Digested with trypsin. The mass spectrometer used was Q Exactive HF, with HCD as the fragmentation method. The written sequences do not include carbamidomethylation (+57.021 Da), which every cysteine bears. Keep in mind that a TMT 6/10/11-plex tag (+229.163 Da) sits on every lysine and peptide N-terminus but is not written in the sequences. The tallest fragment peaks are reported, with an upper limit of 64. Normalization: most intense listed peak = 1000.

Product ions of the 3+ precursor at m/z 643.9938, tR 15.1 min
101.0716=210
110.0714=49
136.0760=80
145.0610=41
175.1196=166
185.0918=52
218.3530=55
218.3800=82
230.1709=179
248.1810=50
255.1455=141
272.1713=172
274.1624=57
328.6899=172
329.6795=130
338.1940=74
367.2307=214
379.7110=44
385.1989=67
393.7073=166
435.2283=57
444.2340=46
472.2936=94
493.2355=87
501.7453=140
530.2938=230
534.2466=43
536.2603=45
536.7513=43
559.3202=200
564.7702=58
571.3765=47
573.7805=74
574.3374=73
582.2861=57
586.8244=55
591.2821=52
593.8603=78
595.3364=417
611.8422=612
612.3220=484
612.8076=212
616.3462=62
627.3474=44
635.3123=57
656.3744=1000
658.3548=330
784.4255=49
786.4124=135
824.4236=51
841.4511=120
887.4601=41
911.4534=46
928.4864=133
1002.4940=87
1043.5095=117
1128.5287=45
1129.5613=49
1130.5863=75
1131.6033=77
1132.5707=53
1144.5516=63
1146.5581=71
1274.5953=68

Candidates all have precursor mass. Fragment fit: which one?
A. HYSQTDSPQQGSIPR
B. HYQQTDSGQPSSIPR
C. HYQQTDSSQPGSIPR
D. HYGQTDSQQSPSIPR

The peptide is HYQQTDSGQPSSIPR (B). How many b and y ions does each candidate match? 5 for A, 24 for B, 17 for C and 11 for D.

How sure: near certain
Peak labels: 656.3744 is y6+, 658.3548 is b3+, 530.2938 is b2+, 367.2307 is b1+, 101.0716 is Q immonium, 559.3202 is y5+, 230.1709 is intact tag, 272.1713 is y2+, 328.6899 is y6++, 393.7073 is b4++, 175.1196 is y1+, 255.1455 is y2-NH3+, 501.7453 is b6++, 786.4124 is b4+, 928.4864 is y9+, 329.6795 is b3++, 841.4511 is y8+, 1043.5095 is y10+, 472.2936 is y4+, 493.2355 is b6-NH3++, 1002.4940 is b6+, 136.0760 is Y immonium, 573.7805 is b8++, 1146.5581 is b8+, 1274.5953 is b9+, 385.1989 is b4-NH3++, 1144.5516 is y11+, 564.7702 is b8-H2O++, 435.2283 is b5-H2O++, 185.0918 is PS internal, 824.4236 is y8-NH3+, 110.0714 is H immonium, 784.4255 is y7+, 911.4534 is y9-NH3+, 444.2340 is b5++, 1128.5287 is b8-H2O+, 536.2603 is b7-H2O++, 536.7513 is b7-NH3++, 145.0610 is SG internal, 887.4601 is b5+